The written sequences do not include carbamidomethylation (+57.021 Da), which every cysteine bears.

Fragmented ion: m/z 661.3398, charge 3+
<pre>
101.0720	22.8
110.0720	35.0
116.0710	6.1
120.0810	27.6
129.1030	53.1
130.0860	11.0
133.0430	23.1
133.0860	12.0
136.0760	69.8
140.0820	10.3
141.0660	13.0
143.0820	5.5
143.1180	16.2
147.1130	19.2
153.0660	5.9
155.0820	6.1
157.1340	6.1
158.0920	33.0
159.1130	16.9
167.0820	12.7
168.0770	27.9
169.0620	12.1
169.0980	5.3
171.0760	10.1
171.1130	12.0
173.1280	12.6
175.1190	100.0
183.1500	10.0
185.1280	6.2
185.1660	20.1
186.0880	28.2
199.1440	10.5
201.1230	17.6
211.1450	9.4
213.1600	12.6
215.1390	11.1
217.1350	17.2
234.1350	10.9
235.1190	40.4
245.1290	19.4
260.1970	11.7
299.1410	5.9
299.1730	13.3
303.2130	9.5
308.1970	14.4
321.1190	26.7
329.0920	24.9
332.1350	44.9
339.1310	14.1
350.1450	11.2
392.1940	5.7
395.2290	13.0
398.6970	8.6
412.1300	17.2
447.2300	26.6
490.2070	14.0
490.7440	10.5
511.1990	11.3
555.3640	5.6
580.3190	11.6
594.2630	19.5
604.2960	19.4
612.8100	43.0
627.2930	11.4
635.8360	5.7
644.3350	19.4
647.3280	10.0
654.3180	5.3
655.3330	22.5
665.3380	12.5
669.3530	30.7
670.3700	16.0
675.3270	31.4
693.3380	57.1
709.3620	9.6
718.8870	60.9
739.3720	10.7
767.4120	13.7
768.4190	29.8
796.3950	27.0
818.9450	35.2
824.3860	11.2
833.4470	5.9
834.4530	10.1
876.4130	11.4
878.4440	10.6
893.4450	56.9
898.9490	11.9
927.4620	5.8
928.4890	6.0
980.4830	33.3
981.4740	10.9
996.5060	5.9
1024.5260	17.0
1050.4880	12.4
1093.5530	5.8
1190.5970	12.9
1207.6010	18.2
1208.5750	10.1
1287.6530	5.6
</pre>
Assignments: 175.1190 [y1] | 303.2130 [y2] | 580.3190 [y4] | 709.3620 [y5] | 824.3860 [y6] | 980.4830 [y7] | 490.7440 [y7 2+] | 612.8100 [y9 2+] | 669.3530 [y10 2+] | 718.8870 [y11 2+] | 768.4190 [y12 2+] | 818.9450 [y13 2+] | 898.9490 [y14 2+] | 927.4620 [y15 2+] | 186.0880 [b2] | 1207.6010 [y9-NH3] | 604.2960 [y9-NH3 2+] | 168.0770 [b2-H2O] | 169.0620 [b2-NH3] | 329.0920 [b3-NH3] | 627.2930 [b6-H2O] | 693.3380 [b12-NH3 2+] | 101.0720 [a1] | 158.0920 [a2] | 655.3330 [precursor-H2O 3+] | 173.1280 [internal-TV-CO] | 183.1500 [internal-IP-CO] | 185.1660 [internal-VI-CO] | 199.1440 [internal-VV] | 201.1230 [internal-TV] | 211.1450 [internal-IP] | 213.1600 [internal-VI] | 217.1350 [internal-PF-CO] | 245.1290 [internal-PF] | 120.0810 [F immonium] | 133.0430 [C(cam) immonium] | 136.0760 [Y immonium]
Best hit: QGCTVVIPFRDEYNKR (very likely, 90%)
Calculated monoisotopic mass: 1980.9840 Da; Share of listed intensity explained: 50%; Cleavages seen: 13 of 15; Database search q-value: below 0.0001; Protein's organism: Neurospora crassa; Measured neutral mass: 1980.998 Da; Order not fixed by the main ion series: P8-F9, Y13-N14

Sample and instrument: The biological material was derived from Neurospora crassa. Sample conditions: strain: FGSC 2489; genotype: wild type; medium: Vogel's salts, pre-grown on 2% sucrose; treatment: D-galacturonic acid + L-rhamnose; dose: 1 mM each; time: 2 minute. The digesting enzyme was trypsin. Data acquired on Q Exactive.